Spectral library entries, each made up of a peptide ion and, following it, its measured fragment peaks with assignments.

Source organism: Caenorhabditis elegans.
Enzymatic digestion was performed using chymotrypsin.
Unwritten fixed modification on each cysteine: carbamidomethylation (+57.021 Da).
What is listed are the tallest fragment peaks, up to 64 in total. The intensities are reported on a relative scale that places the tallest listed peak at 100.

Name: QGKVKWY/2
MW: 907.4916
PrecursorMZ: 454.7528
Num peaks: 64
101.071 7 a1
129.103 100
130.066 26
132.081 8
136.076 62 imm Y
144.081 8
159.092 89 imm W
165.055 42
168.077 22 b2-H2O
170.060 18
182.082 53 y1
183.150 6
185.104 7
205.098 3
210.161 4
228.171 21 KV internal
267.182 6
270.161 7
279.146 4
279.157 6
285.193 6 GKV internal
296.172 21 b3-H2O
314.183 4 b3
323.140 4
343.177 5
351.135 87
356.266 7 KVK internal
367.246 4
368.161 23 y2
368.230 36
377.231 31
386.256 8
395.241 13 b4-H2O
396.225 79 b4-NH3
412.267 3
413.251 13 b4
450.250 3
483.236 6
496.256 18 y3
509.288 3
523.336 35 b5-H2O
537.284 4
541.346 5 b5
562.348 31
563.332 9
573.368 6
581.355 4
595.326 6 y4
599.367 4
664.395 18
681.421 43
682.404 5
691.406 13
692.390 6
709.416 39 b6-H2O
710.401 7 b6-NH3
723.421 5 y5
727.427 22 b6
780.442 5 y6
800.449 4
828.447 3
844.485 9
873.465 5
890.491 33
Confidence: high, 99%

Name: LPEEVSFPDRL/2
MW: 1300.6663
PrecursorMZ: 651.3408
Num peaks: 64
120.081 10 imm F
129.102 5
136.075 7
155.081 3
166.086 7
175.119 2
178.297 2
183.149 17 a2
187.107 2 VS internal
199.107 25 PE-CO internal
201.123 3
211.144 18 b2
213.087 3 PD internal
215.138 2
226.118 7
227.102 43 PE internal
230.077 3
233.164 2
243.134 3
258.660 2
259.092 6 EE internal
281.113 3
288.203 21 y2
294.146 2
322.175 2 b3-H2O
328.150 3
340.187 9 b3
352.163 3
356.145 46 PEE internal
356.171 2
391.197 15
427.219 10
441.234 5 a4
455.214 17 PEEV internal
469.229 10 b4
483.257 13 y4-NH3
500.283 35 y4
506.297 2
540.304 8
542.248 2 PEEVS internal
585.795 5 b10^2
603.283 6
621.300 12
647.352 23 y5
689.319 3 PEEVSF internal
716.434 2
717.354 2 y6-NH3
720.367 7
734.384 100 y6
744.429 5
833.452 56 y7
849.409 8
907.496 2
944.482 6 y8-H2O
960.441 3
962.495 77 y8
978.456 8
1055.521 3
1073.525 15 y9-H2O
1075.505 6
1091.537 84 y9
1099.920 2
1119.549 2
1188.591 55 y10
Confidence: high, 99%

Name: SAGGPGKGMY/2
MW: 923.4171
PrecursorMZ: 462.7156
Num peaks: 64
102.055 6
104.053 6 imm M
110.071 15
113.071 4
115.087 4
120.081 22
129.066 5
129.102 91
131.081 100 a2
136.076 28 imm Y
141.102 6
143.118 5
147.113 5
155.082 7
159.076 46 b2
165.055 25
166.086 7
169.097 8
171.076 7
173.129 22
175.119 7
182.081 36 y1
183.113 4
186.087 5 AGG internal
186.124 21
188.071 5
191.118 4
200.139 4
212.103 7 GGP internal
215.139 5
216.098 11 b3
226.119 6
229.155 5
240.134 7
260.197 9
267.116 6
269.125 10 GGPG internal
283.177 57 PGK internal
322.188 10
340.198 14 GPGK internal
379.210 9
388.706 4
395.242 7
397.220 8
436.230 8
454.242 12
471.238 15 PGKGM internal
471.271 7
493.284 6
498.239 14 y4
509.284 14
528.262 6
545.760 7
555.260 13 y5
567.271 5
585.283 16
612.312 8 b8
634.299 5
652.313 58 y6
707.305 4
709.333 7 y7
725.310 18
743.356 5 b9
766.356 21 y8
Confidence: high, 99%

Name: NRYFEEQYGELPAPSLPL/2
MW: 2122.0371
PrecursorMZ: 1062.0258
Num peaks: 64
157.097 4 PS-CO internal
167.082 17 PS-H2O internal
169.097 14 PA internal
183.149 4
185.092 11 PS internal
187.072 3 GE internal
211.144 5 y2-H2O
229.155 100 y2
238.119 3
252.171 3
254.125 5 b2-NH3
266.151 3 PAP internal
270.182 6
271.152 4 b2
280.166 22 PSL-H2O internal
298.177 10 PSL internal
335.172 11
342.239 6 y3
350.135 4 YGE internal
351.203 3
353.182 8 PAPS internal
395.230 2 PSLP internal
417.189 3 b3-NH3
420.261 4
434.216 2 b3
438.272 6
448.257 12
466.267 7 PAPSL internal
526.325 12 y5
581.284 4 b4
682.333 3 a5
694.415 4 y7
710.328 12 b5
811.374 4 a6
822.344 3 b6-NH3
839.370 15 b6
939.434 4 b16-NH3^2
950.405 3 b7-NH3
967.429 18 b7
1102.495 10 a8
1113.468 2 b8-NH3
1130.490 11 b8
1159.516 3 a9
1187.514 11 b9
1271.536 3
1288.561 27 a10
1298.549 3 b10-H2O
1299.532 8 b10-NH3
1316.555 94 b10
1384.624 5
1401.645 39 a11
1412.618 4 b11-NH3
1429.640 46 b11
1526.696 3 b12
1552.711 5
1569.734 50 a13
1580.707 2 b13-NH3
1597.727 26 b13
1753.815 5 a15
1763.799 3 b15-H2O
1781.818 6 b15
1849.884 4
1866.903 32 a16
1894.895 6 b16
Confidence: high, 99%

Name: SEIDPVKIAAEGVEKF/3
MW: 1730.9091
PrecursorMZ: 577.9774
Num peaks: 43
143.915 12
154.050 11
160.186 11
164.713 15
171.077 20
172.907 15
174.291 13
179.790 13
179.834 12
189.087 84 a2
197.129 25
201.124 21
213.086 15
217.082 100 b2
219.113 18
228.527 15
229.119 14
229.155 16
236.370 16
240.135 53
282.181 22
283.797 15
290.190 15
294.181 34 y2
315.075 14
325.224 25 PVK internal
354.545 14
371.585 15
423.224 17 y3
489.262 34
543.180 18
596.012 31
644.371 26 y12^2
766.891 18
779.397 20 y7
793.272 16
850.431 40 y8
963.518 29 y9
1075.999 19
1091.606 18 y10
1154.564 63
1661.293 20
1714.739 17
Confidence: high, 99%

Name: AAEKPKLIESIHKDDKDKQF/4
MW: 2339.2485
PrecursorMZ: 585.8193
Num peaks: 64
166.086 45 y1
173.129 23
199.181 19
222.124 15
226.119 16
226.155 85 KP internal
240.135 100 b5-H2O^2
258.146 15 EK internal
266.161 27 HK internal
276.102 17
276.135 54 y2-H2O
284.197 17
294.146 23 y2
339.240 30 PKL internal
422.241 20 y3
578.368 20
602.280 22
625.369 21 b6
665.363 25 y5
667.417 17
709.464 19
710.457 19 a7
712.328 17
720.443 20 b7-H2O
738.453 48 b7
780.391 36 y6
781.485 19
823.542 23
867.434 22
895.418 39 y7
917.433 16
935.447 19
969.466 24
973.498 17
977.482 20
978.480 23
995.492 32
1006.485 37 y8-NH3
1023.513 49 y8
1046.640 26
1160.573 67 y9
1178.588 24
1195.606 15
1306.642 21
1324.653 25
1360.689 36 y11
1419.719 19
1437.733 19
1471.720 29 y12-H2O
1489.733 51 y12
1550.829 16
1602.818 40 y13
1647.905 26
1679.842 17
1715.888 41 y14
1757.958 34
1775.969 32
1887.046 23
1924.031 21 y16-NH3
1941.049 73 y16
2069.144 16 y17
2199.192 21
2252.203 17 y19-NH3
2269.224 26 y19
Confidence: high, 99%